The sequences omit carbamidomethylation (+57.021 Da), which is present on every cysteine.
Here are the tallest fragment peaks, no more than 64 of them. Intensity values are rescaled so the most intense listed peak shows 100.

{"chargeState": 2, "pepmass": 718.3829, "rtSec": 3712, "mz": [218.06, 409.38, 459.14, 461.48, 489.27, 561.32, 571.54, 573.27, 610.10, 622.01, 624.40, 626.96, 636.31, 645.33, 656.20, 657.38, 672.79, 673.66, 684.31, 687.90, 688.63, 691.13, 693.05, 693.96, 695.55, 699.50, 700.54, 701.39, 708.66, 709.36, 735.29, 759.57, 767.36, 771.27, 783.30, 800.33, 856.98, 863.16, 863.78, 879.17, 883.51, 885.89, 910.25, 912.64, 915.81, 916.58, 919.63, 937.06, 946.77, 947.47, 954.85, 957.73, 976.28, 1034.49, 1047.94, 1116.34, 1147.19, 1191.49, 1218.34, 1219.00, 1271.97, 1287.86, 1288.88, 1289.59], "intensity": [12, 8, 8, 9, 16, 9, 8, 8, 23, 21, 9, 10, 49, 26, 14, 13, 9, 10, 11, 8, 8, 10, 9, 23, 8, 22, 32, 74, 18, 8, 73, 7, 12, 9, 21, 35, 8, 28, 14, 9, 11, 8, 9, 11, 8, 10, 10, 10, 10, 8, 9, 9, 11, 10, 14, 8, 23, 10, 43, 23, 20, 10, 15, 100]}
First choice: ILDFFVQNGLAAQ
Posterior probability: 99%
Mods: none
Molecular formula: C67H102N16O19
Theoretical neutral mass: 1434.7507 Da
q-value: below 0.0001
Precursor neutral mass: 1434.751 Da
Order taken from the database: I1-F4, L10-A11
Matched peaks: 218.06 = y2 | 459.14 = y5 | 489.27 = b4 | 573.27 = y6 | 636.31 = b5 | 684.31 = y7-NH3 | 701.39 = y7 | 709.36 = parent-H2O(2+) | 735.29 = b6 | 783.30 = y8-NH3 | 800.33 = y8 | 947.47 = y9 | 1034.49 = b9 | 1191.49 = y11-H2O | 1218.34 = b11 | 1289.59 = b12

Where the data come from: Source organism: Verticillium longisporum. Sample details: strain: Vl43; material: culture supernatant (exoproteome); medium: simulated xylem medium; time: 4 days in test medium after 4 days pre-culture. Protein digestion was performed with trypsin. Mass spectrometer: LTQ Orbitrap Velos. Fragmentation method: CID. The fragment scans are low resolution (about ±0.5 m/z).